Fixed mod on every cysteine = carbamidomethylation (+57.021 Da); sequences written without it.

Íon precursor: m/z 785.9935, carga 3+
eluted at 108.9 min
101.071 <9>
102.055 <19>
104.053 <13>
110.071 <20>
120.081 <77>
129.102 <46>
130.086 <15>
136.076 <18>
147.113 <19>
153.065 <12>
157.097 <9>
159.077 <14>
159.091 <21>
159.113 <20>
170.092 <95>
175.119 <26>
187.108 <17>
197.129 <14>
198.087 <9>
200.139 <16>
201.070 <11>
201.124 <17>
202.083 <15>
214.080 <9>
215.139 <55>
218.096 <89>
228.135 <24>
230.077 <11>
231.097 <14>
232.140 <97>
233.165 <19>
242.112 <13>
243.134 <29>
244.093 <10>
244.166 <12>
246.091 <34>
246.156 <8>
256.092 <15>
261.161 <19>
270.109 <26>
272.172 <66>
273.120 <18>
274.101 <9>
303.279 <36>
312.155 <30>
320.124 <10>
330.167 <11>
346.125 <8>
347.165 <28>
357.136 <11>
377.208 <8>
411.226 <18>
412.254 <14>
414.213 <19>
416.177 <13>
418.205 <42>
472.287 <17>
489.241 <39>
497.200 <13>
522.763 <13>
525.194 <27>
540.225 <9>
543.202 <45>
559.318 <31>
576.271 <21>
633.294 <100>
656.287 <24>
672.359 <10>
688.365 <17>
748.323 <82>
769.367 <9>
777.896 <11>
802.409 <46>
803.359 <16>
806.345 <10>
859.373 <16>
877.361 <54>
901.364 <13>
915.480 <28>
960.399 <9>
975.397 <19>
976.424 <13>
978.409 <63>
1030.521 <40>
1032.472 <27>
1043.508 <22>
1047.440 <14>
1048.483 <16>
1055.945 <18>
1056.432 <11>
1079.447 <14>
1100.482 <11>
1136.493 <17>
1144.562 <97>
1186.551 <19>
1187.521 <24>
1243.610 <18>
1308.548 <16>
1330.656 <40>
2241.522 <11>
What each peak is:
- 102.055: immonium E
- 104.053: immonium M
- 120.081: immonium F
- 175.119: y1
- 218.096: a2
- 230.077: internal-GDG
- 232.140: y2
- 244.093: internal-AN[Deamidated]G
- 246.091: b2
- 256.092: internal-DSA-H2O
- 270.109: internal-PGD
- 274.101: internal-DSA
- 320.124: internal-FGD
- 346.125: internal-TED
- 347.165: y3
- 418.205: y4
- 489.241: y5
- 540.225: y11^2
- 543.202: internal-PGDSAD
- 576.271: y6
- 633.294: y7
- 748.323: y8
- 877.361: y9
- 901.364: b9
- 960.399: y10-H2O
- 978.409: y10
- 1047.440: y22-NH3^2
- 1055.945: y22^2
- 1079.447: y11
- 1136.493: y12
- 1308.548: y14
Suggested sequence: NMPGDSADLFGDGTTEDGSAAN[Deamidated]GR
Confidence in the match: almost certain, 99%
Mods: deamidation on N22; Molecular formula: C93H142N28O42S; Theoretical neutral mass: 2354.9557 Da; Precursor error: +1.3 ppm; Matched intensity: 41%; Bonds covered: 15 of 23; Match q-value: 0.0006; Source protein: Caytaxin (ATCAY, Q86WG3); Measured neutral mass: 2354.959 Da

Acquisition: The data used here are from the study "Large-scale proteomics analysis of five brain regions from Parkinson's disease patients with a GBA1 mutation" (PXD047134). Source organism: Homo sapiens. Sample conditions: material: brain tissue; clinical group: control. enzyme=trypsin. Instrument = Q Exactive HF; fragmentation = HCD.